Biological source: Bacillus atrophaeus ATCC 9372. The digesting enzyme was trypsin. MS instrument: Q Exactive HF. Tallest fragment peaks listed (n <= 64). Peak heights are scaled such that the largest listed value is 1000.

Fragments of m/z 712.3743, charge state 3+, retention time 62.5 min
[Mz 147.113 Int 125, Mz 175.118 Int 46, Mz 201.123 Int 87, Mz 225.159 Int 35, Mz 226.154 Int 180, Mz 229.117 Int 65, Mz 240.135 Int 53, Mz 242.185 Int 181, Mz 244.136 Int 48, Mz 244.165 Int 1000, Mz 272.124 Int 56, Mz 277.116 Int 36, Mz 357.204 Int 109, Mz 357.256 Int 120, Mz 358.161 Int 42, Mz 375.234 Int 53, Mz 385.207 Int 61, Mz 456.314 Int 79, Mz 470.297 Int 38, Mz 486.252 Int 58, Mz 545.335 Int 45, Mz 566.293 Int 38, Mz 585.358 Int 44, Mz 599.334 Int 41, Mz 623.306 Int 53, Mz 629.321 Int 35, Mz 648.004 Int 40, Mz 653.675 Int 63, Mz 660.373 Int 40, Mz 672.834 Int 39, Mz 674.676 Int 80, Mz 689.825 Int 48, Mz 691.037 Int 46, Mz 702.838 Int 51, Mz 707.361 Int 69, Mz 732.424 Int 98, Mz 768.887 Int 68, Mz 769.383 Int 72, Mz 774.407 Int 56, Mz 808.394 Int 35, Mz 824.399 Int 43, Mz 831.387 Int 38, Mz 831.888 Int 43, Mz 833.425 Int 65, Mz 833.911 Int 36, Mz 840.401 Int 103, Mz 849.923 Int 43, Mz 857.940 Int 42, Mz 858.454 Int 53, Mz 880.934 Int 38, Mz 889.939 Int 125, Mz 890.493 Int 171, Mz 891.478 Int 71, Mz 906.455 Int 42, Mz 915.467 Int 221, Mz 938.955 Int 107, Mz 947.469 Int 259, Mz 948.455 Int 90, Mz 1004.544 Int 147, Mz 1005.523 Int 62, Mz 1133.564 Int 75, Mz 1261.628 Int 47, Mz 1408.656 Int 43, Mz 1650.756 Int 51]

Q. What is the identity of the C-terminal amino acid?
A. The residue is lysine (K).

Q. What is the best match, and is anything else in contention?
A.
- LKDIEKM(ox)QENGTFEVLPK 0.99

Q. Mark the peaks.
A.
ion	m/z
y1	147.113
internal DI-CO	201.123
b2-NH3	225.159
y2-H2O	226.154
internal DI	229.117
b2	242.185
y2	244.165
internal FE	277.116
y3	357.256
internal DIE	358.161
y4	456.314
b4	470.297
internal KDIE	486.252
b9²⁺	566.293
y5	585.358
b5	599.334
b10²⁺	623.306
y17³⁺	674.676
precursor-CH4SO³⁺	691.037
y6	732.424
y13²⁺	768.887
y13²⁺+i	769.383
y14-H2O²⁺	824.399
b14-H2O²⁺	831.387
b14-NH3²⁺	831.888
y14²⁺	833.425
b14²⁺	840.401
b15-H2O²⁺	880.934
b15²⁺	889.939
y8	890.493
y16-CH4SO²⁺	915.467
y16-NH3²⁺	938.955
y16²⁺	947.469
y9	1004.544
y10	1133.564
y11	1261.628
y12	1408.656